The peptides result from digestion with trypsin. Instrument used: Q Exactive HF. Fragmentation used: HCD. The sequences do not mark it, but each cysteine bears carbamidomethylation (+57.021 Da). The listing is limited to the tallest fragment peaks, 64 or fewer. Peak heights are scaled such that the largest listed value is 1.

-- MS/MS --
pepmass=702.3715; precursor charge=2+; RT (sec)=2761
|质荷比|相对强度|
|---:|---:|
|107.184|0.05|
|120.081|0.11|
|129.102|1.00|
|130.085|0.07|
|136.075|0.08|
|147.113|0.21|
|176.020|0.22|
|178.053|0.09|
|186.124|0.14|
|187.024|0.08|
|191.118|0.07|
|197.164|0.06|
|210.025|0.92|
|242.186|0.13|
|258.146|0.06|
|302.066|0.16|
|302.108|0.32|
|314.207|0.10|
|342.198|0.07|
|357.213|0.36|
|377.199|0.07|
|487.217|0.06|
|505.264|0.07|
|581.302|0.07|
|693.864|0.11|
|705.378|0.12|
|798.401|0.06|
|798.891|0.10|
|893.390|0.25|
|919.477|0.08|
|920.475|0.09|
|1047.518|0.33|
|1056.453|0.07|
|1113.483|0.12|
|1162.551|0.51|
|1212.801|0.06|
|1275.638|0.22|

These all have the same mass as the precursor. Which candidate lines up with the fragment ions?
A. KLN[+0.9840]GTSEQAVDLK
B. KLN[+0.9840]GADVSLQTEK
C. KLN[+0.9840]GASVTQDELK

(B)
Matching the b and y ions to the spectrum gives 6 for A, 10 for B and 7 for C.

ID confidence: 99%
Annotated peaks:
| m/z | ion |
|---|---|
| 129.102 | y1-H2O+ |
| 130.085 | y1-NH3+ |
| 147.113 | y1+ |
| 242.186 | b2+ |
| 258.146 | y2-H2O+ |
| 357.213 | b3+ |
| 377.199 | y3+ |
| 505.264 | y4+ |
| 693.864 | precursor-NH3++ |
| 705.378 | y6+ |
| 919.477 | y8+ |
| 920.475 | y8+ M+1 |
| 1047.518 | y10+ |
| 1162.551 | y11+ |
| 1275.638 | y12+ |